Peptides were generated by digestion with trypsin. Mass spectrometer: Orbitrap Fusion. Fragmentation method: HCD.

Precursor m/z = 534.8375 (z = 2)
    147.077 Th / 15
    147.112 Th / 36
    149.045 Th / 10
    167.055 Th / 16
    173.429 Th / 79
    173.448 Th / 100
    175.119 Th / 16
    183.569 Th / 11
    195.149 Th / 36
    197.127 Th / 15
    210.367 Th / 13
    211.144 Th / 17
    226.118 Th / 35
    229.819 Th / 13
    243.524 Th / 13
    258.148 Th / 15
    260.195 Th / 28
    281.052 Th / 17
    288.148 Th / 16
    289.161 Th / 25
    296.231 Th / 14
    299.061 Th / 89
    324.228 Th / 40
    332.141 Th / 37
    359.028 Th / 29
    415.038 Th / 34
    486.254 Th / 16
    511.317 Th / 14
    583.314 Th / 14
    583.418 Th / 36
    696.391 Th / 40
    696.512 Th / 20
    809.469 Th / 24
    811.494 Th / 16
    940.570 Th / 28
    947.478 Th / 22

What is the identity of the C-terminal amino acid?
Lysine (K).

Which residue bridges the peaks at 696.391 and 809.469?
Difference 113.078, in line with leucine or isoleucine (L/I) (residue mass 113.084).

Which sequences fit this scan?
- KEDIPLIIK	near certain

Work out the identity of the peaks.
y1 147.112
y2 260.195
y5 583.418
y6 696.512
y8 940.570
b2 258.148
b4 486.254
b5 583.314
b6 696.391
b7 809.469
int. IPL 324.228

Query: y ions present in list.
y1, y2, y5, y6 and y8.